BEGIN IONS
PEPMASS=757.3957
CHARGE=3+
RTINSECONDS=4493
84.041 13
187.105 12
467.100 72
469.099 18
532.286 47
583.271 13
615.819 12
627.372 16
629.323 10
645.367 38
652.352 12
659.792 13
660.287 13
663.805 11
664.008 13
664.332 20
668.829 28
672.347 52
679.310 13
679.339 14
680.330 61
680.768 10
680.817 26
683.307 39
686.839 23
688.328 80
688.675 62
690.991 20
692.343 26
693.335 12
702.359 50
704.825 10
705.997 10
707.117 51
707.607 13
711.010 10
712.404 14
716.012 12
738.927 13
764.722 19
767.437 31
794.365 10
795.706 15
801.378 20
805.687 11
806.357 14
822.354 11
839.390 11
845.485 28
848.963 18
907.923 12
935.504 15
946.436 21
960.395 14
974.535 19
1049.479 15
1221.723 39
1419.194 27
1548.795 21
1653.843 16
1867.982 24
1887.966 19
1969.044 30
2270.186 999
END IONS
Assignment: MGITGNYGPGTPLSVIIDHVTK [90%]
Molecular formula: C101H164N26O31S
Theoretical neutral mass: 2269.1777 Da
Mass error: -5.4 ppm
Bond coverage: 7 of 21
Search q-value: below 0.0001
Source protein: Isobutyryl-CoA mutase subunit B (CPM_0921, A0A1N5UFU0)
Position in protein: 116-137
Taxon: Cuniculiplasma divulgatum
Observed mass: 2269.165 Da
Order taken from the database: M1-I3, G5-N6, P9-T11, P12-I16, I17-K22
Annotation: y6 (712.404); y14(2+) (738.927); y15(2+) (767.437); b8 (794.365); y16(2+) (848.963); b11 (1049.479); y11 (1221.723); b17-H2O (1653.843); y18 (1867.982); y19 (1969.044); precursor (2270.186)

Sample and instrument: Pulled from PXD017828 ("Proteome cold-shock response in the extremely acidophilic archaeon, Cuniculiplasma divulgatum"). Sample source (organism): Cuniculiplasma divulgatum. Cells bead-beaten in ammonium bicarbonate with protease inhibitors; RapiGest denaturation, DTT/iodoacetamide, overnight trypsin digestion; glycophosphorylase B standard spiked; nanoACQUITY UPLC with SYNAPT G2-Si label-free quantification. Conditions of this sample: strain: S5 (JCM 30642T); material: cells; medium: modified DSMZ medium 88. The proteins had been digested by trypsin.